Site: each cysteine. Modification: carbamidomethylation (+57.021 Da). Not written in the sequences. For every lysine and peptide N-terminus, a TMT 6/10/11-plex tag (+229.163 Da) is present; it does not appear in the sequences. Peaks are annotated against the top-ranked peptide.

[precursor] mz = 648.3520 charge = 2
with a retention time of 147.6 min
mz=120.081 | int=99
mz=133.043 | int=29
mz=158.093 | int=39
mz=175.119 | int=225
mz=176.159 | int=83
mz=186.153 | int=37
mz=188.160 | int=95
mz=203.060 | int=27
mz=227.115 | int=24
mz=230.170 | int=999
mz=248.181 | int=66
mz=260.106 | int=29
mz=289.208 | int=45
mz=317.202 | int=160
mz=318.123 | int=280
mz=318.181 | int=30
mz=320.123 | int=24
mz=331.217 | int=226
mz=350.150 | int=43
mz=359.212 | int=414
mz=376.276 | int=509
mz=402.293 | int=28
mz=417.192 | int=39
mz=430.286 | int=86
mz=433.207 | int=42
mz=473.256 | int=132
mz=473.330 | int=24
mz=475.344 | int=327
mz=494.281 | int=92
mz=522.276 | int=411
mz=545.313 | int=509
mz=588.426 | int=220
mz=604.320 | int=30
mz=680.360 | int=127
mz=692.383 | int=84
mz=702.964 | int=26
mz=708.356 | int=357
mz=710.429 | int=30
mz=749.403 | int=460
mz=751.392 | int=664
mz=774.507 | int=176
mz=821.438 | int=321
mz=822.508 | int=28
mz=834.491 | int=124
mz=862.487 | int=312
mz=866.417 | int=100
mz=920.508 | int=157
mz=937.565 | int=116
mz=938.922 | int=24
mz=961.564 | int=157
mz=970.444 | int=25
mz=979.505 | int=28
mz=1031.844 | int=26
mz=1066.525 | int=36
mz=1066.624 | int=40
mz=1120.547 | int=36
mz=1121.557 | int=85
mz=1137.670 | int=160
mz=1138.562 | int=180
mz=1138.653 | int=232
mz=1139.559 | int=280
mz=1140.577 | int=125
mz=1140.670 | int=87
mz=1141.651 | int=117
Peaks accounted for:
175.12,y1 +R
604.32,y5
751.39,y6 +F
866.42,y7 +D
979.51,y8 +L
317.20,b1 +S
430.29,b2 +L
545.31,b3 +D
692.38,b4 +F
749.40,b5 +G
862.49,b6 +L
961.56,b7 +V
158.09,y1-NH3
318.12,y2-NH3
417.19,y3-NH3
289.21,a1
402.29,a2
834.49,a6
318.18,FGL internal
320.12,DFG internal
433.21,LDFG internal
120.08,imm(F)
133.04,imm(C(cam))
230.17,whole tag
Matches:
1. SLDFGLVCR (0.99)
Modified residues: only the fixed ones
Molecular formula: C54[13C]4H95N14[15N]O16S
Matched intensity: 45%
From protein: Mucin-5B (MUC5B, Q9HC84)
Species: Homo sapiens

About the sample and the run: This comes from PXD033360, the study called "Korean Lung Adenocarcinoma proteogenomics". Material from Homo sapiens was analysed. Sample conditions: material: lung tissue; clinical group: never-smoker lung adenocarcinoma without EGFR or ALK alteration; extract: tryptic peptides, high-pH reversed-phase fraction, global proteome; fraction: 10. The sample was digested using trypsin. The instrument in this experiment was Q Exactive; ions were fragmented by HCD.